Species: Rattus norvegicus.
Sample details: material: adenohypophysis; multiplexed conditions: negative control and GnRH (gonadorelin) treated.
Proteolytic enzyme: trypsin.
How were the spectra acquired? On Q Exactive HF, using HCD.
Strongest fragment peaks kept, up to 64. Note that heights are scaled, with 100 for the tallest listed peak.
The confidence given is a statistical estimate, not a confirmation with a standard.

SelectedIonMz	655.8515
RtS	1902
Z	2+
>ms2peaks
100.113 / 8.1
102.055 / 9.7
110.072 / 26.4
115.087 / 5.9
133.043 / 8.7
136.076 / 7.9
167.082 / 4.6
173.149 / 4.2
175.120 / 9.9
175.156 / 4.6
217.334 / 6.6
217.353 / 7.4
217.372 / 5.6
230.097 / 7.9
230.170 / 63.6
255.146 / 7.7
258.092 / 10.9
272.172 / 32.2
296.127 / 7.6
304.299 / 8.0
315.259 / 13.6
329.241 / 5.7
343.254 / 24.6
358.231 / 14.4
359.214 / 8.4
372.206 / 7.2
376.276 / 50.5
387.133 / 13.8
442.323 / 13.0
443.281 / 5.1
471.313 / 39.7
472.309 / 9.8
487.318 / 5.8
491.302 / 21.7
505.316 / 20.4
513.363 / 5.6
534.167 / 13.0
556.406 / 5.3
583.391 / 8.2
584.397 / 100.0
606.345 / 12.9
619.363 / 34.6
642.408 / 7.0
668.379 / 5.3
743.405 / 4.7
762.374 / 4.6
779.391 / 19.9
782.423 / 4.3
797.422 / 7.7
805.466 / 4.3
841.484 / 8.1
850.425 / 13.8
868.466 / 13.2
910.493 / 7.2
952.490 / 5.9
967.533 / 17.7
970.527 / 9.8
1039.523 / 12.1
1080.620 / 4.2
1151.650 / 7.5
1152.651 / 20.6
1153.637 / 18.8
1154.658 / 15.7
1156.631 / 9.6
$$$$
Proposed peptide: (tmt)-EIFYQEPR (probable, 90%)
PTMs: a TMT 6/10/11-plex tag on the N-terminus
Calculated monoisotopic mass: 1309.6869 Da
Backbone bonds with an ion: 6 of 7
From protein: Proline-rich protein 3 (Prr3, Q6MG07)
Residues: 119-126
Species: Rattus norvegicus
Precursor neutral mass: 1309.688 Da
Order taken from the database: I2-F3
Peak assignments: 102.06 = imm E; 136.08 = imm Y; 175.12 = y1; 230.17 = cleaved tag; 255.15 = y2-NH3; 272.17 = y2; 359.21 = b1; 619.36 = b3; 782.42 = b4; 910.49 = b5; 952.49 = y7; 1039.52 = b6